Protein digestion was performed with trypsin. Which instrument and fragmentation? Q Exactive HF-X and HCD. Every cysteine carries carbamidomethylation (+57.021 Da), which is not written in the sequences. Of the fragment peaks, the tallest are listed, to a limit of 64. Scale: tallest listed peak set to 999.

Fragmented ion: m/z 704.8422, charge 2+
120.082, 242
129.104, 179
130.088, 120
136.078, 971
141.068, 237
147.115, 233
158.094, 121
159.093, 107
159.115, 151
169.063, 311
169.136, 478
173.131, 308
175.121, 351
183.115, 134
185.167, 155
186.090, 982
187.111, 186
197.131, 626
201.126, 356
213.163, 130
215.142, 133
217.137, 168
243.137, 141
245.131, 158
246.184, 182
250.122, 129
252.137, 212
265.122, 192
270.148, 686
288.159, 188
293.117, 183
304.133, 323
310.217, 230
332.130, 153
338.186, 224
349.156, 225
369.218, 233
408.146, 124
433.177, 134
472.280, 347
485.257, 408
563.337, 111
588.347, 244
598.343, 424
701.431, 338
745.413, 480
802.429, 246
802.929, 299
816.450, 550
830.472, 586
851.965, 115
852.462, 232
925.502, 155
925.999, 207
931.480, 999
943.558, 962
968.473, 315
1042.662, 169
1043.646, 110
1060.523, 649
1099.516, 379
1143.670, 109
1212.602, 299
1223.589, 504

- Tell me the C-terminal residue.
  R, arginine.

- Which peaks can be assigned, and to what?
  120.08 -> imm. F; 136.08 -> imm. Y; 158.09 -> a2; 169.06 -> b2-NH3; 175.12 -> y1; 186.09 -> b2; 332.13 -> b3-NH3; 338.19 -> y2; 349.16 -> b3; 408.15 -> int. YED; 485.26 -> y3; 598.34 -> y4; 745.41 -> y5; 816.45 -> y6; 931.48 -> y7; 1060.52 -> y8; 1223.59 -> y9

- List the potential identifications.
  ANYEDAFLFYR, 0.99

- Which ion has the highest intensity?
  Peak m/z 931.480 -> y7: the last 7 residues (DAFLFYR), charge 1+.

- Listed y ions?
  y1, y2, y3, y4, y5, y6, y7, y8 and y9.

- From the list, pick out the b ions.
  b2 and b3.

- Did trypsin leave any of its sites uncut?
  No.